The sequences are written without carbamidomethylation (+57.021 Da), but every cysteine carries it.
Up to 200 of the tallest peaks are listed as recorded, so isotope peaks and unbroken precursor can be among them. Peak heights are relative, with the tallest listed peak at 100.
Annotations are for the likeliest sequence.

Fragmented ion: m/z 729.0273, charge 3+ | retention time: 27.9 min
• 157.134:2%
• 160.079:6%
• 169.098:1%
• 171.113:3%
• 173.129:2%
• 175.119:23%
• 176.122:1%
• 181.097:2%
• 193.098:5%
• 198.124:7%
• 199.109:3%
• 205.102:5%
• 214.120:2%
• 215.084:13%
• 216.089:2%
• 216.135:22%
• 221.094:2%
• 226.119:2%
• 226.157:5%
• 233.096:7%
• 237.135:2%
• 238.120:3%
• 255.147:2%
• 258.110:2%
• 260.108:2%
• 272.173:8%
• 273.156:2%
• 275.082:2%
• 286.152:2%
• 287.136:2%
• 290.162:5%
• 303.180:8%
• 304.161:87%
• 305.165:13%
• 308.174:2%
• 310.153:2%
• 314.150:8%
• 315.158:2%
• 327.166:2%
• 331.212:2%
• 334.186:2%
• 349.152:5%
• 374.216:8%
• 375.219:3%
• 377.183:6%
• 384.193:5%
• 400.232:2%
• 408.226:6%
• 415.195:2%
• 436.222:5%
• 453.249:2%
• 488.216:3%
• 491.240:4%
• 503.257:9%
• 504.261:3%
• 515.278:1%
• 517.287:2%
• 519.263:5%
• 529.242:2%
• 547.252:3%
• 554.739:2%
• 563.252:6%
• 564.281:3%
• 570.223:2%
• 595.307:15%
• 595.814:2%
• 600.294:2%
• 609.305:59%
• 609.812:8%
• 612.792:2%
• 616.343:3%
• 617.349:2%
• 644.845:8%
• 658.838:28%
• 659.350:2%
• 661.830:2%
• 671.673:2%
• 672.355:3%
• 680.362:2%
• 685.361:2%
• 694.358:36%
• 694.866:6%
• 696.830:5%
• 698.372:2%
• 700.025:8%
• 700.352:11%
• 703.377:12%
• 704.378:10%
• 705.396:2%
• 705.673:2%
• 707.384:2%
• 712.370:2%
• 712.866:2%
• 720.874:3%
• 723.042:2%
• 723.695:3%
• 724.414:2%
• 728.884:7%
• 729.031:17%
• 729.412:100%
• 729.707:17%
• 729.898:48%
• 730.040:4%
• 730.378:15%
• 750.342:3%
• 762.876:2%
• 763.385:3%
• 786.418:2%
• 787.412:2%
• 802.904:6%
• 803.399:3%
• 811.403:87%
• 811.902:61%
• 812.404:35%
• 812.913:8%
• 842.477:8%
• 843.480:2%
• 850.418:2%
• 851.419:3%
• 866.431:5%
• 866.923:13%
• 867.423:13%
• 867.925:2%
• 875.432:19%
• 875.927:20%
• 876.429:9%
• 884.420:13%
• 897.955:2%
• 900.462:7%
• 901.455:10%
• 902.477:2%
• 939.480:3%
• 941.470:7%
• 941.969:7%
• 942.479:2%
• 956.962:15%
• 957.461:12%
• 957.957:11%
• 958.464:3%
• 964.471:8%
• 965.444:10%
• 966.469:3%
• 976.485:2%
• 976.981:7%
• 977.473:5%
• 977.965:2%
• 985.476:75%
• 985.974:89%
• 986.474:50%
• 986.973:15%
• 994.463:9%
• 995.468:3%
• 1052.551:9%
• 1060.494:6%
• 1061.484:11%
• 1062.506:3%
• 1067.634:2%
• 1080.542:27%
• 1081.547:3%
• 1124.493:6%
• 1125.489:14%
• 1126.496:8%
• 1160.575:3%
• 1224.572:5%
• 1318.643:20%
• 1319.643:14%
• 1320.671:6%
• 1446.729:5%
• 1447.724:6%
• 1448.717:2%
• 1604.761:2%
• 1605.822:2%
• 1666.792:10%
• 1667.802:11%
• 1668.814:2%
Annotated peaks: y1 +R = 175.119; y2 +E = 304.161; y6 = 750.342; y8 +PF = 994.463; y11^2+ +ATR = 661.830; y13^2+ +TT = 762.876; y14^2+ +P = 811.403; y15^2+ +Q = 875.432; y16^2+ +Y = 956.962; y17^2+ +G = 985.476; b2 +SK = 216.135; b3 +G = 273.156; b4 +Y = 436.222; b5 +Q = 564.281; b17^2+ = 941.470; y2-H2O = 286.152; y2-NH3 = 287.136; y14-NH3 = 1604.761; y15-H2O^2+ = 866.431; y15-NH3^2+ = 866.923; b2-H2O = 198.124; b2-NH3 = 199.109; b3-H2O = 255.147; b5-NH3 = 547.252; a4 = 408.226; p^3+ = 729.031; int(GY-CO) = 193.098; int(GY) = 221.094; int(QP) = 226.119; int(QPT) = 327.166; int(GYQ) = 349.152; y1 iso1 = 176.122; y2 iso1 = 305.165; y13^2+ iso1 = 763.385; y14^2+ iso1 = 811.902; y14^2+ iso2 = 812.404; y14^2+ iso3 = 812.913; y15-NH3^2+ iso1 = 867.423; y15-NH3^2+ iso2 = 867.925; y15^2+ iso1 = 875.927; y15^2+ iso2 = 876.429; b17^2+ iso1 = 941.969; y16^2+ iso1 = 957.461; y16^2+ iso2 = 957.957; y16^2+ iso3 = 958.464; y17^2+ iso1 = 985.974; y17^2+ iso2 = 986.474; y17^2+ iso3 = 986.973; y8 iso1 = 995.468
Shortlist:
- SKGYQPTTATRPFPYADER [near certain, 99%]
Mods: none | Molecular formula: C97H145N27O31 | Mass error: +0.0 ppm | Intensity explained: 47% | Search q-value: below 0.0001 | Taxon: Frankia alni | Precursor neutral mass: 2184.060 Da | Residues whose order the peaks leave open: S1-K2, A9-R11, P12-F13, P14-D17

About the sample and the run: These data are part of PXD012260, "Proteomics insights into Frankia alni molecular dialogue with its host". Organism: Frankia alni ACN14a. Sample conditions: strain: ACN14a. Digested with trypsin. MS instrument: Q Exactive.